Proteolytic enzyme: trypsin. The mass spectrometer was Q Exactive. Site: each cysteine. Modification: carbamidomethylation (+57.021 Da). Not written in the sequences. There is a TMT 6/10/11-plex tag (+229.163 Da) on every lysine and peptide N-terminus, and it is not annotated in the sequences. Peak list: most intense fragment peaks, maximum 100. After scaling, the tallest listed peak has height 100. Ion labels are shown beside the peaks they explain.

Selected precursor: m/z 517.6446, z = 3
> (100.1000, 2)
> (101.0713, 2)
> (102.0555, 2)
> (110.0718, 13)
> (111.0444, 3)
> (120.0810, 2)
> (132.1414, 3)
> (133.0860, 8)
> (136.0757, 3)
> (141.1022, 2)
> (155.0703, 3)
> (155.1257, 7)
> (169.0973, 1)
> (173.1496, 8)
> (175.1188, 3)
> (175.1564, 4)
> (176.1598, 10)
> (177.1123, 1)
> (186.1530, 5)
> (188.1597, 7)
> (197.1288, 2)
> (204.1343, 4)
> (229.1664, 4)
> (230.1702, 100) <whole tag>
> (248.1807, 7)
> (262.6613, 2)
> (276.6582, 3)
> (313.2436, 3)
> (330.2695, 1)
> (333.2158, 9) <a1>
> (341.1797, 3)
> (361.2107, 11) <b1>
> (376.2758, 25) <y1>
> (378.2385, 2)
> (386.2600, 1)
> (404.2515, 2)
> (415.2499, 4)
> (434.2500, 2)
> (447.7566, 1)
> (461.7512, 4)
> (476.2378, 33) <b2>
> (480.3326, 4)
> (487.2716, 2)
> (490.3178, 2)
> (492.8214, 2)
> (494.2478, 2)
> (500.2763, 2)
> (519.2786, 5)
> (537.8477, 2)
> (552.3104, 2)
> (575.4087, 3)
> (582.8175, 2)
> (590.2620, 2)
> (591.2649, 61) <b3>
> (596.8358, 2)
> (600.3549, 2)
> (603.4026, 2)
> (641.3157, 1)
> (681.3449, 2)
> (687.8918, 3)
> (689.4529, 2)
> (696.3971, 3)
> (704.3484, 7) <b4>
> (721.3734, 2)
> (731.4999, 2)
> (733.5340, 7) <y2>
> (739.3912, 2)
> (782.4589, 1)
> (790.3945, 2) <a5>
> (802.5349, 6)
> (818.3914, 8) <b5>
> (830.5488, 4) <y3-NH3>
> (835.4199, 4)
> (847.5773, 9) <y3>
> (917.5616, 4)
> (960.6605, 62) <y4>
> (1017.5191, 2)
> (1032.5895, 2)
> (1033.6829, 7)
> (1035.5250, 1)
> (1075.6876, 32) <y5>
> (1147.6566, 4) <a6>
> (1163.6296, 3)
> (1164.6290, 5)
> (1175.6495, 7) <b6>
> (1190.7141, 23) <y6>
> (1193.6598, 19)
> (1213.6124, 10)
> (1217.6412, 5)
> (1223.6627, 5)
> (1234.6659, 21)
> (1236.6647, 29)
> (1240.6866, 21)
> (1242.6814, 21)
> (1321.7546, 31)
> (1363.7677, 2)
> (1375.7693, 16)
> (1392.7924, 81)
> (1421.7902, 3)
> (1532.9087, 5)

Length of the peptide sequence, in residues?
It has 7 residues.

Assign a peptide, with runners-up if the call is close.
MDDLNKK
Confidence: 0.99

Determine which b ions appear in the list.
b1, b2, b3, b4, b5 and b6.

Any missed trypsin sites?
The sequence shows 1: after K6.